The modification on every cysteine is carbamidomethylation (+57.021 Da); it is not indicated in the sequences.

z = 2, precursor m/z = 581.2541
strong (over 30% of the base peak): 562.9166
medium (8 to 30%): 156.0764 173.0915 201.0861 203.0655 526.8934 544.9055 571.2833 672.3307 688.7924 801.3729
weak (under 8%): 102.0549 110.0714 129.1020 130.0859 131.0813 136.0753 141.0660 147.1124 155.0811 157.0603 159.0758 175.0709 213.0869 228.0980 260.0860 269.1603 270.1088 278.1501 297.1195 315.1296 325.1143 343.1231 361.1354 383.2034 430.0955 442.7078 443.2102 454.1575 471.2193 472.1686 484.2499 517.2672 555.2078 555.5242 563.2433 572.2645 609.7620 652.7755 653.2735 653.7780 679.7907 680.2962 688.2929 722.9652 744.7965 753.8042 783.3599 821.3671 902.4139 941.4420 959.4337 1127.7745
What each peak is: 672.33 -> y6; 156.08 -> y1; 801.37 -> y7; 203.07 -> b2; 571.28 -> y5; 110.07 -> immonium H; 959.43 -> y9; 175.07 -> a2; 783.36 -> y7-H2O; 102.05 -> immonium E; 260.09 -> b3; 471.22 -> y9-H2O 2+; 484.25 -> y4; 361.14 -> b4; 343.12 -> b4-H2O; 383.20 -> y3; 269.16 -> y2; 902.41 -> y8; 472.17 -> b5-H2O; 443.21 -> y8-H2O 2+ isotope; 442.71 -> y8-H2O 2+
Proposed peptides:
* SDGTETSTNLH [very high, 99%]
Modifications: none
Chemical formula: C45H72N14O22
Precursor error: -0.8 ppm
Explained intensity: 33%
Bond coverage: 9 of 10
Protein: Prolyl endopeptidase (PREP, P48147)
Protein positions: 197-207
Taxon: Homo sapiens
Residues the ladder does not order: S1-D2

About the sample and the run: Taxonomy: Homo sapiens. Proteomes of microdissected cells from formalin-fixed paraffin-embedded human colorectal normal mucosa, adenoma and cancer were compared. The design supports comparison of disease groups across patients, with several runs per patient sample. Ions fragmented via HCD.